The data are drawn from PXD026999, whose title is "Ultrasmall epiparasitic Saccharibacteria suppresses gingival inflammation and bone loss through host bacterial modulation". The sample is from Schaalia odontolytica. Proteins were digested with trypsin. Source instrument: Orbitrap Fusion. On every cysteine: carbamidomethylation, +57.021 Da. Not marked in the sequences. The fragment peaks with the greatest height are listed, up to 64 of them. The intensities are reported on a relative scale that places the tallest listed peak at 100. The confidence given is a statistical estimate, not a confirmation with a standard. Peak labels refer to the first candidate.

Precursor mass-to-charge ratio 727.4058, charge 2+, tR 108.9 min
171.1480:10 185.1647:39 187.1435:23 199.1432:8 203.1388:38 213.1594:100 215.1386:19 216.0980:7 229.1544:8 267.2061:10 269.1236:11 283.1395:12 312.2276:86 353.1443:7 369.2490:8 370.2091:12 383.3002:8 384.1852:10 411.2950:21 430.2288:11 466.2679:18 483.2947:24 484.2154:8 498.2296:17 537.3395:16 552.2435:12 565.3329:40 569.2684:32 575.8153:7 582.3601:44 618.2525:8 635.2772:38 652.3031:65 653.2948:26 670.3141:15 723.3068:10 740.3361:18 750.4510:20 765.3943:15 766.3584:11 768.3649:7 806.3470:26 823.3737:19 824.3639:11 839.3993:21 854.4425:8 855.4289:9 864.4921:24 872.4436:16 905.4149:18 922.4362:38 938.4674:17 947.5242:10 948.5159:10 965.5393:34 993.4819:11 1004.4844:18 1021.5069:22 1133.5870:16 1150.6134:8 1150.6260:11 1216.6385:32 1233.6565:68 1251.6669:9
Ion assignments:
y2: 203.14
y9: 872.44
b2: 213.16
b3: 312.23
b4: 411.30
b6: 582.36
b8: 750.45
b9: 864.49
b10: 965.54
b12: 1150.63
b13: 1251.67
y9-H2O: 854.44
b6-NH3: 565.33
b10-H2O: 947.52
b10-NH3: 948.52
b12-NH3: 1133.59
b13-H2O: 1233.66
a2: 185.16
a4: 383.30
internal VV-CO: 171.15
internal TI-CO: 187.14
internal VV: 199.14
internal TI: 215.14
internal NT: 216.10
internal GNP: 269.12
internal NPA: 283.14
internal LVVG: 369.25
internal VVGN: 370.21
internal PANT: 384.19
internal PANTN: 498.23
internal PANTNA: 569.27
Match: VLVVGNPANTNATIA, probability 99%
Elemental formula: C63H108N18O21
Error: +2.3 ppm
Cleavages seen: 9 of 14
Measured neutral mass: 1452.797 Da
Termini: one end was not made by the enzyme
Order not fixed by the main ion series: V1-L2, G5-N6, P7-A8, N11-A12, I14-A15